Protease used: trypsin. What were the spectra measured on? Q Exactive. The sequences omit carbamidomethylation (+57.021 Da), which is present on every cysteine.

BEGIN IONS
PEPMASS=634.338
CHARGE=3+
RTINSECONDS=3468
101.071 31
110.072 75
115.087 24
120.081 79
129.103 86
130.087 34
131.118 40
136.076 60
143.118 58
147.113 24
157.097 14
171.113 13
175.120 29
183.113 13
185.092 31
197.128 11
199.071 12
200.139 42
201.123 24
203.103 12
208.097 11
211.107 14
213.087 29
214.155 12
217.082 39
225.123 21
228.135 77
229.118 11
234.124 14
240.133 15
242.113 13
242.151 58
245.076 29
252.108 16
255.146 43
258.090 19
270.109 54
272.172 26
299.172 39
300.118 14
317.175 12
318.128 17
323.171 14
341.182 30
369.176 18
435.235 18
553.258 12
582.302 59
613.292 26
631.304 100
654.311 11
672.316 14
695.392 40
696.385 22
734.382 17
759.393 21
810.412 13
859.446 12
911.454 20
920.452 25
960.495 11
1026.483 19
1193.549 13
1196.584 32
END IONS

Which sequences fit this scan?
IQVIHNGIDTDLFYPR
Reliability: high
Alternative assignments: none in contention

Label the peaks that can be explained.
Imm-Q 101.071, Imm-H 110.072, Imm-F 120.081, Imm-Y 136.076, y1+ 175.120, a2+ 214.155, b2-NH3+ 225.123, b2+ 242.151, y2-NH3+ 255.146, y2+ 272.172, y3+ 435.235, y4+ 582.302, y5+ 695.392, y6+ 810.412, y7+ 911.454, y8+ 1026.483, y10+ 1196.584

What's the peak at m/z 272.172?
The ion at m/z 272.172 is y2+, corresponding to the last 2 residues (PR), charge 1+.

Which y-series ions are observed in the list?
y1, y2, y3, y4, y5, y6, y7, y8 and y10.

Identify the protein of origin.
Glycosyltransferase family 4 protein (FUT82_06625, A0A0B7GQV9, Treponema phagedenis), residues 160 to 175.